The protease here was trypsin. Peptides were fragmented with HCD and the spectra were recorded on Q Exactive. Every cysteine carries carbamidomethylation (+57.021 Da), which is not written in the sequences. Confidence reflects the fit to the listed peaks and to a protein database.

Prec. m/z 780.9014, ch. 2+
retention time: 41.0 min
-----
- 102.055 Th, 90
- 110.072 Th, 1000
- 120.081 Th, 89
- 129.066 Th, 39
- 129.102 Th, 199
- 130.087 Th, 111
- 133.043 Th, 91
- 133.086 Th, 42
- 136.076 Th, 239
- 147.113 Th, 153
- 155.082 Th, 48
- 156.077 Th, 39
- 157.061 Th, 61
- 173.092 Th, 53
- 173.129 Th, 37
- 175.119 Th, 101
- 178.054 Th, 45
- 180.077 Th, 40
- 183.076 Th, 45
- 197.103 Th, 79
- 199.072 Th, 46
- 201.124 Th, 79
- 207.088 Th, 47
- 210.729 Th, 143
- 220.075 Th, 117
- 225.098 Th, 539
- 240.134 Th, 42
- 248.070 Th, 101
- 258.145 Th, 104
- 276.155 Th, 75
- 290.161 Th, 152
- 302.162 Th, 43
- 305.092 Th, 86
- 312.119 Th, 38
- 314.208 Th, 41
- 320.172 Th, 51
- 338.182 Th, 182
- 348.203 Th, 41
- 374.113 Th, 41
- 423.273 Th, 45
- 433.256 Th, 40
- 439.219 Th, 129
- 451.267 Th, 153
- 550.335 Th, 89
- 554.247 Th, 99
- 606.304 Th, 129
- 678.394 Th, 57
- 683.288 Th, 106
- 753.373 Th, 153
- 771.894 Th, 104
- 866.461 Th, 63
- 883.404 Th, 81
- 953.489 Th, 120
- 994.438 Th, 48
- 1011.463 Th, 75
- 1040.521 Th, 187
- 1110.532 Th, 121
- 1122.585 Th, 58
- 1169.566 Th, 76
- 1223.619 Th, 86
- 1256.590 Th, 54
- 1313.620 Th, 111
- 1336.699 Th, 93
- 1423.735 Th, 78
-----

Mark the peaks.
[(102.055, "imm(E)"), (110.072, "imm(H)"), (129.102, "y1-H2O"), (130.087, "y1-NH3"), (136.076, "imm(Y)"), (147.113, "y1"), (173.129, "int(SL-CO)"), (197.103, "a2"), (201.124, "int(SL)"), (207.088, "b2-H2O"), (225.098, "b2"), (258.145, "y2-H2O"), (276.155, "y2"), (314.208, "int(SLL)"), (320.172, "b3-H2O"), (338.182, "b3"), (423.273, "a4"), (433.256, "b4-H2O"), (439.219, "y3"), (451.267, "b4"), (550.335, "b5"), (554.247, "y4"), (678.394, "b6"), (683.288, "y5"), (771.894, "parent-H2O^2"), (883.404, "y7"), (994.438, "y8-NH3"), (1011.463, "y8"), (1110.532, "y9"), (1122.585, "b10"), (1223.619, "y10"), (1336.699, "y11"), (1423.735, "y12")]

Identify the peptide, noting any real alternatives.
HSLLVQTVEDYEK - secure, 99%

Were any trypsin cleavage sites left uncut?
No, none.